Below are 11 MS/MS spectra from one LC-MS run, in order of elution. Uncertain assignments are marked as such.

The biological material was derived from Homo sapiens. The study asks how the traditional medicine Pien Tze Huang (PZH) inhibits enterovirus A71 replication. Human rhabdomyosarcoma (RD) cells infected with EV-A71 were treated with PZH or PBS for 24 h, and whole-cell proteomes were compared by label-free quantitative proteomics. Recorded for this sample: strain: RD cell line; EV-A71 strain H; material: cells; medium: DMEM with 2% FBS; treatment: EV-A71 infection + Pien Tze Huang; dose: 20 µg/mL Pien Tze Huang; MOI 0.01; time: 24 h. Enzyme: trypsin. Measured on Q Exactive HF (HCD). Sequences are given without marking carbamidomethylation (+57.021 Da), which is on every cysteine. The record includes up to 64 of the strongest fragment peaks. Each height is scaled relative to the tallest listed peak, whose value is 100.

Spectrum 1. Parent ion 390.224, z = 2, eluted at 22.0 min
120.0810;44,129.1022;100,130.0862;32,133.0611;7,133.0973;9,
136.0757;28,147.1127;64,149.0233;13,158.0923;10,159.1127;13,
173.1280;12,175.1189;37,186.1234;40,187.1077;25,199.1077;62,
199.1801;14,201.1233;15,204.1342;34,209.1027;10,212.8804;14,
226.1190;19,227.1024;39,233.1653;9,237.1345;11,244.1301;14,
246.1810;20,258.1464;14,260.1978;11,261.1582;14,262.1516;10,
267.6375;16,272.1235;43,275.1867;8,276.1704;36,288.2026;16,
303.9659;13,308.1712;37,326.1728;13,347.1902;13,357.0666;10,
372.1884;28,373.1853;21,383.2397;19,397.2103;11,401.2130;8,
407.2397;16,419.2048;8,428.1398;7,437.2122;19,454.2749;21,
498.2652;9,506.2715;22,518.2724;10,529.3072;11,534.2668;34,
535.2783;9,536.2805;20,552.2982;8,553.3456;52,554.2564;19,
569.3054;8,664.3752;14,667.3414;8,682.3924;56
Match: PEVAHVK (firm)
Species: Homo sapiens
Termini: one end was not made by the enzyme
Residues whose order the peaks leave open: none
Ions assigned: y1-H2O 129.1022 | y1-NH3 130.0862 | y1 147.1127 | a2 199.1077 | b2 227.1024 | y2 246.1810 | b5++ 267.6375 | internal VAH 308.1712 | b3 326.1728 | y3 383.2397 | b4 397.2103 | internal VAHV 407.2397 | internal EVAH 437.2122 | y4 454.2749 | a5 506.2715 | b5 534.2668 | y5 553.3456 | y6-H2O 664.3752 | y6 682.3924

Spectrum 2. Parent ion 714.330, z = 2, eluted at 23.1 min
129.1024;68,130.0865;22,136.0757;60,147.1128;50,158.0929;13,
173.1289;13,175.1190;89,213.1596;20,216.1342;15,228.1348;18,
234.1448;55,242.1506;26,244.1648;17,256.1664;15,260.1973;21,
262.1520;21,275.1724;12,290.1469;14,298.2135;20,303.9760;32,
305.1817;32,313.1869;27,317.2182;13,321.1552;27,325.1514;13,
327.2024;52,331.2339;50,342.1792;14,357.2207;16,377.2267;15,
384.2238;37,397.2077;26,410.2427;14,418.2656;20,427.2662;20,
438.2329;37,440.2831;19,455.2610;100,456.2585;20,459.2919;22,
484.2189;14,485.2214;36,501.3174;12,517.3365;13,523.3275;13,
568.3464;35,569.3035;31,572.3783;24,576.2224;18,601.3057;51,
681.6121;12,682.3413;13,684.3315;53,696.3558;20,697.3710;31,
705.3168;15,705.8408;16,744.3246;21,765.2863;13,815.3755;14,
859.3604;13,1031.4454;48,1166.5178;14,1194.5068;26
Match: SIRPDN[Deamidated]MSEYSK (firm)
Residues whose order the peaks leave open: S1-R3, P4-D5, S8-E9
Ions assigned: y1-H2O 129.1024 | y1-NH3 130.0865 | Imm-Y 136.0757 | y1 147.1128 | a2 173.1289 | y2-H2O 216.1342 | y2 234.1448 | b3 357.2207 | y3 397.2077 | b5 569.3035 | b6 684.3315 | parent-H2O++ 705.3168 | y6 744.3246 | b7 815.3755 | b9 1031.4454 | a10 1166.5178 | b10 1194.5068

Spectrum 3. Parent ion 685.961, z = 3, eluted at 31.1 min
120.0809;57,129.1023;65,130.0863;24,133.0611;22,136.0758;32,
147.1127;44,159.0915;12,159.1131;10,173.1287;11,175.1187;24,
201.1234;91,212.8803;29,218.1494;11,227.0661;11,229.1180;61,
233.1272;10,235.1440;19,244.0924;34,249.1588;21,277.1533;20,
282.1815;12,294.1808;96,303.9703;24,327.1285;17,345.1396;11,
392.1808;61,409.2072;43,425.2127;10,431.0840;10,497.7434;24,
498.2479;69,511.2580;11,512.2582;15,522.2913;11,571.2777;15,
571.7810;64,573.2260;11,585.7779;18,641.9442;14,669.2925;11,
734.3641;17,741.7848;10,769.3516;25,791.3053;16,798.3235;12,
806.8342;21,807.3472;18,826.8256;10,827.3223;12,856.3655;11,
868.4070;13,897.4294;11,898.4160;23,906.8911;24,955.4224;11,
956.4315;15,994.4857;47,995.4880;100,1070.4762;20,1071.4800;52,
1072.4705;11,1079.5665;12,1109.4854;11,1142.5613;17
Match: DQTVIQNTDGNNNEAWAK + a calcium ion in place of two protons (+37.947 Da) (site open) (tentative)
Ions assigned: y1-H2O 129.1023 | y1-NH3 130.0863 | y1 147.1127 | Imm-W 159.0915 | y2-NH3 201.1234 | y2 218.1494 | b2-NH3 227.0661 | b2 244.0924 | b3-H2O 327.1285 | b3 345.1396 | y13-NH3++ 741.7848 | y14-NH3++ 798.3235 | y14++ 806.8342 | y15++ 856.3655 | y16++ 906.8911

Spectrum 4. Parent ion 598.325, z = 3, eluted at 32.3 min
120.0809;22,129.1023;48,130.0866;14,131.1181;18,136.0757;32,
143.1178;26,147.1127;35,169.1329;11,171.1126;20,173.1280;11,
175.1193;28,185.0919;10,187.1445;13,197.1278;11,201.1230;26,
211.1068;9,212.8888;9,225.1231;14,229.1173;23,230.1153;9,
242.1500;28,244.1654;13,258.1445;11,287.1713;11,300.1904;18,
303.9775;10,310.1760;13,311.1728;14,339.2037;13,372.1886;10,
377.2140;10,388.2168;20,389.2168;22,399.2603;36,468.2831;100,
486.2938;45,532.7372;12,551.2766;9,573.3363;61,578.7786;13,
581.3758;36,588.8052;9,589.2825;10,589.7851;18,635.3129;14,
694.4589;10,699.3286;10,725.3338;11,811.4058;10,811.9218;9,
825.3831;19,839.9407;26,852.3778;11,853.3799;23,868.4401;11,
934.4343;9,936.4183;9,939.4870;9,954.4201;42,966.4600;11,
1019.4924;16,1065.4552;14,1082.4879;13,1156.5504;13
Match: LGGPVVLHCSAQPVTTR via the M+1 peak (firm)
Species: Homo sapiens
Residues whose order the peaks leave open: G3-L7, C9-Q12, P13-V14
Ions assigned: a2 143.1178 | b2 171.1126 | y1 175.1193 | y5++ 287.1713 | y3 377.2140 | y5 573.3363 | y10++ 578.7786 | y16++ 839.9407 | y9 1019.4924 | y10 1156.5504

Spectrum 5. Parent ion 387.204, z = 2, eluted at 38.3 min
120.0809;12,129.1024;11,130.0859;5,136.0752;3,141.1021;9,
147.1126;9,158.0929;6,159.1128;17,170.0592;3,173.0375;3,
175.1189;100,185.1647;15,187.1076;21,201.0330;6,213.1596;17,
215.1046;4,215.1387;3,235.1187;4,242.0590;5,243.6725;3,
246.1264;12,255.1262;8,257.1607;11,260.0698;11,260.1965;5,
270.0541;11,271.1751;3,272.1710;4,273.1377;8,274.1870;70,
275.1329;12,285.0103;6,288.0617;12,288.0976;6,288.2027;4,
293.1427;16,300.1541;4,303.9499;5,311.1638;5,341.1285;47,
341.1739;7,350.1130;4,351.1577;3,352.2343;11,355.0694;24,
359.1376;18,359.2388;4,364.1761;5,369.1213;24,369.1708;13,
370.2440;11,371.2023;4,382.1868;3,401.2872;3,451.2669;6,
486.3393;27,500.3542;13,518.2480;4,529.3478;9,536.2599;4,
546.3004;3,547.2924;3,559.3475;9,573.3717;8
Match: unidentified

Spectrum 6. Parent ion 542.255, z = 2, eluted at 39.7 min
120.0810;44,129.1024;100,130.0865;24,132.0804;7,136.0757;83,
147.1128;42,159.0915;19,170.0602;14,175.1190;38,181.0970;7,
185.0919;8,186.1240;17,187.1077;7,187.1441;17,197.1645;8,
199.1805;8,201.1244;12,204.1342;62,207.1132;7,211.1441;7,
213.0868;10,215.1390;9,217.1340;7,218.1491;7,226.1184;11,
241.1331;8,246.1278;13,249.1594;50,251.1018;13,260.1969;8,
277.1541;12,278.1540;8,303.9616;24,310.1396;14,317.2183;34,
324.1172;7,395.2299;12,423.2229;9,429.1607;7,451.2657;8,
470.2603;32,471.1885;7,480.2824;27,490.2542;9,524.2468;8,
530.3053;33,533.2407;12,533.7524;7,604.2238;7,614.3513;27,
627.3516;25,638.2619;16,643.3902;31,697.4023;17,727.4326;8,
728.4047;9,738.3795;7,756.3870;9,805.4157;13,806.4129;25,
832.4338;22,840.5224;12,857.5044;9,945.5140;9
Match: DET[Dehydrated]EFYLGK (speculative); else DE[Dehydrated]TEFYLGK (speculative); else D[Dehydrated]ETEFYLGK (speculative); else DETE[Dehydrated]FYLGK (speculative)
The doubt is over which residue is modified.
Species: Homo sapiens
Ions assigned, taking the likeliest candidate: Imm-F 120.0810 | y1-H2O 129.1024 | y1-NH3 130.0865 | Imm-Y 136.0757 | y1 147.1128 | y2-H2O 186.1240 | y2-NH3 187.1077 | y2 204.1342 | y3 317.2183 | y4 480.2824 | b5 604.2238 | y5 627.3516 | y6-H2O 738.3795 | y6 756.3870

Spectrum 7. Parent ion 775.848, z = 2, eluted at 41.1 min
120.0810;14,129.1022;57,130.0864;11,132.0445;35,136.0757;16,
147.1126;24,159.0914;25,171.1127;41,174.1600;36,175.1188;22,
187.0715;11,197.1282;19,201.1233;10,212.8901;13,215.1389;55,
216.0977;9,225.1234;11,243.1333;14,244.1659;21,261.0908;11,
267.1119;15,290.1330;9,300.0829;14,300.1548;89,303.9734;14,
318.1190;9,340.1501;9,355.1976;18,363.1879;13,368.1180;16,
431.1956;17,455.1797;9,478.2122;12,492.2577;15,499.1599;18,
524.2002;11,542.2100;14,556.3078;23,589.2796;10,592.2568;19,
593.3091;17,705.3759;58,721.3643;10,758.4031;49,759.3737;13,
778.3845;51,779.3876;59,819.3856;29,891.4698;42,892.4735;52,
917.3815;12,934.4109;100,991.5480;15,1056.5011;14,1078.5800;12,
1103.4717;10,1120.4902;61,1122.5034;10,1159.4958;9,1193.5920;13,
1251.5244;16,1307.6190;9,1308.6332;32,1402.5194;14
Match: LGEMWN[Deamidated]NLNDSEK (good); else LGEMWNN[Deamidated]LNDSEK (speculative)
The doubt is over which residue is modified.
Species: Homo sapiens
Residues whose order the peaks leave open: L1-G2, N7-L8, S11-E12
Ions assigned, taking the likeliest candidate: y1-H2O 129.1022 | y1-NH3 130.0864 | y1 147.1126 | Imm-W 159.0914 | b2 171.1127 | b3 300.1548 | y3 363.1879 | b4 431.1956 | y4 478.2122 | y5 592.2568 | y7 819.3856 | y8-NH3 917.3815 | y8 934.4109 | y9-NH3 1103.4717 | y9 1120.4902 | y10 1251.5244

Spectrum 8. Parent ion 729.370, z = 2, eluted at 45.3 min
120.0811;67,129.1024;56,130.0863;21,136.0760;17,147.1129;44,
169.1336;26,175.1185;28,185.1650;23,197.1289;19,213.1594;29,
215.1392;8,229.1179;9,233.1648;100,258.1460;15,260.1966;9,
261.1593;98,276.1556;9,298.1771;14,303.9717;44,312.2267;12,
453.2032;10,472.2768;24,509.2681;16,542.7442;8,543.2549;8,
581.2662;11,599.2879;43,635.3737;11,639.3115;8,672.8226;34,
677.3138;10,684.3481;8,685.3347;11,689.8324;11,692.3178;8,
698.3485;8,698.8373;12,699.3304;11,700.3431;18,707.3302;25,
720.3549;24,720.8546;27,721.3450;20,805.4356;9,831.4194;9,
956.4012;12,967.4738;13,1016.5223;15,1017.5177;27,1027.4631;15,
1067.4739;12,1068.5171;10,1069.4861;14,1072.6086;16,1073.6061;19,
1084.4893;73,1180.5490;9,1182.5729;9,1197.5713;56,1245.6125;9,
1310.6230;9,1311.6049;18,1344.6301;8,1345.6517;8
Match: LFIGGLNTETNEK and a sodium ion in place of a proton (+21.982 Da), position not fixed by the fragments (good)
Ions assigned: Imm-F 120.0811 | y1-H2O 129.1024 | y1-NH3 130.0863 | y1 147.1129 | a2 233.1648 | y2-H2O 258.1460 | b2 261.1593 | y2 276.1556 | y10++ 542.7442 | y11++ 599.2879 | y12++ 672.8226 | parent-H2O++ 720.3549 | parent-NH3++ 720.8546 | b9 967.4738 | y9 1027.4631 | y10-NH3 1067.4739 | b10 1068.5171 | y10 1084.4893 | y11-NH3 1180.5490 | b11 1182.5729 | y11 1197.5713 | b12 1311.6049 | y12 1344.6301

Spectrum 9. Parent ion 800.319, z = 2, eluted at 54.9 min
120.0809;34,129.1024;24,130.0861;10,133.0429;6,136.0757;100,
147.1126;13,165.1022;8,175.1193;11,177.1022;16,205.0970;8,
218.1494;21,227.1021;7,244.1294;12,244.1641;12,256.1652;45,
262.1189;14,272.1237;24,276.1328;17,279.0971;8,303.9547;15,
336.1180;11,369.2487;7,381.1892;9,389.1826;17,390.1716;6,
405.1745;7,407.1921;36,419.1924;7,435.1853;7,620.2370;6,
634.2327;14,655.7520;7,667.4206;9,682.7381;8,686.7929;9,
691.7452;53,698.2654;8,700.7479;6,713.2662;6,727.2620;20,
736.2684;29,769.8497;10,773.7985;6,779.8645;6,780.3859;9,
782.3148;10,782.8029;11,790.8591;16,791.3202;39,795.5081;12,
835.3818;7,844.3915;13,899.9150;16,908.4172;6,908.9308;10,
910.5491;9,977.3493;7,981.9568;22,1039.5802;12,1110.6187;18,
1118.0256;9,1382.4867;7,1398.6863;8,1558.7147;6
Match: GFGFVDFNSEEDAK with a calcium ion in place of two protons (+37.947 Da); the site is not settled (tentative)
Ions assigned: Imm-F 120.0809 | y1-H2O 129.1024 | y1-NH3 130.0861 | y1 147.1126 | a2 177.1022 | b2 205.0970 | y2 218.1494 | b3 262.1189 | y12++ 698.2654 | y8 977.3493 | b12 1382.4867

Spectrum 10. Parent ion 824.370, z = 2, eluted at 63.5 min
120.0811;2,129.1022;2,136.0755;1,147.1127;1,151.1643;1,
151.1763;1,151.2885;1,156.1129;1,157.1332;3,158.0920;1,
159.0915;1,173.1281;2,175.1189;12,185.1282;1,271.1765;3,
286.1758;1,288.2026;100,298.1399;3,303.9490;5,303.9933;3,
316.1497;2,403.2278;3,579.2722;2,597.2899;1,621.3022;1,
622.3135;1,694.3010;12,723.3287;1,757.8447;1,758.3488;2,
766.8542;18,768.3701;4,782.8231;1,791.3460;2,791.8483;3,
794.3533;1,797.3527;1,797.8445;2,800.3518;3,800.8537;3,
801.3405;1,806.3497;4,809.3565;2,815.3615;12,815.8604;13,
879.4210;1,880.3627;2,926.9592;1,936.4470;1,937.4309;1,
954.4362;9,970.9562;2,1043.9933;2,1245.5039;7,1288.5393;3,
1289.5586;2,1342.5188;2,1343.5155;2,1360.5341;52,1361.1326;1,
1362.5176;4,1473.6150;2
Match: unknown

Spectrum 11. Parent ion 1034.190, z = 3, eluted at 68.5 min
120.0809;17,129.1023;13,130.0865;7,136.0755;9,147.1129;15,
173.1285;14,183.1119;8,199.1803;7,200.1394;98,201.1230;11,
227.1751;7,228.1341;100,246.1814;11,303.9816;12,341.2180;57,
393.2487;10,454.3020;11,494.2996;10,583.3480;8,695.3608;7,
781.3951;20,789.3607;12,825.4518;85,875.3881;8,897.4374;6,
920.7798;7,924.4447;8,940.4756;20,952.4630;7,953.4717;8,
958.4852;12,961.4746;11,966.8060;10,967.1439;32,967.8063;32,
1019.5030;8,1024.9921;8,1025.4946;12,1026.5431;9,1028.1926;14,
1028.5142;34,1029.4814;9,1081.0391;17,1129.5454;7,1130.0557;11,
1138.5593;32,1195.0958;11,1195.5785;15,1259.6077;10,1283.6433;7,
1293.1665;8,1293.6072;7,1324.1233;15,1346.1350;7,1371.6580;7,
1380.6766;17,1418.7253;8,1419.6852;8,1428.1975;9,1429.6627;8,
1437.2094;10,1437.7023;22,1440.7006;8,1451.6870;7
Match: NIILEEGKEILVGDVGQTVDDPYATFVK plus a calcium ion in place of two protons (+37.947 Da), site not determined (good)
Species: Homo sapiens
Ions assigned: Imm-F 120.0809 | y1-H2O 129.1023 | y1-NH3 130.0865 | Imm-Y 136.0755 | y1 147.1129 | internal TV-CO 173.1285 | internal TV-H2O 183.1119 | internal II-CO 199.1803 | a2 200.1394 | internal TV 201.1230 | internal II 227.1751 | b2 228.1341 | y2 246.1814 | b3 341.2180 | y3 393.2487 | b4 454.3020 | y4 494.2996 | b5 583.3480 | b6-NH3 695.3608 | b14++ 781.3951 | y7 825.4518 | y16++ 875.3881 | y25+++ 920.7798 | y8 940.4756 | b9 1026.5431 | parent-H2O+++ 1028.1926 | parent-NH3+++ 1028.5142 | y19-NH3++ 1029.4814 | b20++ 1081.0391 | b21-H2O++ 1129.5454 | b21-H2O++ 13C 1130.0557 | b21++ 1138.5593 | y22++ 1195.0958 | y23++ 1259.6077 | y24++ 1324.1233 | b25-NH3++ 1346.1350 | y25-H2O++ 1371.6580 | y25++ 1380.6766 | b26-NH3++ 1419.6852 | b26++ 1428.1975 | y26++ 1437.2094 | y26++ 13C 1437.7023 | y13 1440.7006